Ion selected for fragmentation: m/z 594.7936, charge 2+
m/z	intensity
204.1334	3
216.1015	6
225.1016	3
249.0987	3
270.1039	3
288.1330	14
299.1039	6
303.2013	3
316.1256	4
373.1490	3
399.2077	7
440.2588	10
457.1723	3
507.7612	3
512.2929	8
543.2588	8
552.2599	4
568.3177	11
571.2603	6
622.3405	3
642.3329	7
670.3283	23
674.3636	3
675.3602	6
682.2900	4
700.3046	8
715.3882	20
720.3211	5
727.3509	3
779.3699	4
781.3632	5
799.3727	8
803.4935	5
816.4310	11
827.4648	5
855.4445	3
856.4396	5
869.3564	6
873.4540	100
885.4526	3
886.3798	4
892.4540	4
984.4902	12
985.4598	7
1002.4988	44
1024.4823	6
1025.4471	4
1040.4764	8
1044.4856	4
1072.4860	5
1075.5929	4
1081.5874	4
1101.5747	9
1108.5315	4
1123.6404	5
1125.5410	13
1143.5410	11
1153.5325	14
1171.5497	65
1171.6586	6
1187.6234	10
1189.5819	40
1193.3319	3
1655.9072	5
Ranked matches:
* WEGTFQHVGK (confidence 0.99)
Bond coverage: 8 of 9
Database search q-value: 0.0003
Protein: Elongation factor 1-gamma (Eef1g, Q9D8N0)
Position in protein: 419-428
Termini: one end was not made by the enzyme
Assignments:
204.1334  y2
288.1330  a2
303.2013  y3
316.1256  b2
373.1490  b3
440.2588  y4
568.3177  y5
715.3882  y6
816.4310  y7
855.4445  y8-H2O
869.3564  b7-NH3
873.4540  y8
886.3798  b7
984.4902  y9-H2O
1002.4988  y9
1025.4471  b9-NH3

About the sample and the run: The sample was obtained from Mus musculus. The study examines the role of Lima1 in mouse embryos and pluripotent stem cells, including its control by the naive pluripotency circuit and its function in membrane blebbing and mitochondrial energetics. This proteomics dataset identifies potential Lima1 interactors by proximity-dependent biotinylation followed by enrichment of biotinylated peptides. Conditions of this sample: treatment: proximity-dependent biotinylation of Lima1 interactors; extract: anti-biotin antibody enrichment of biotinylated peptides. The digestion used trypsin. MS instrument: timsTOF Pro. Charge deconvolution was applied to those fragments whose charge was readable.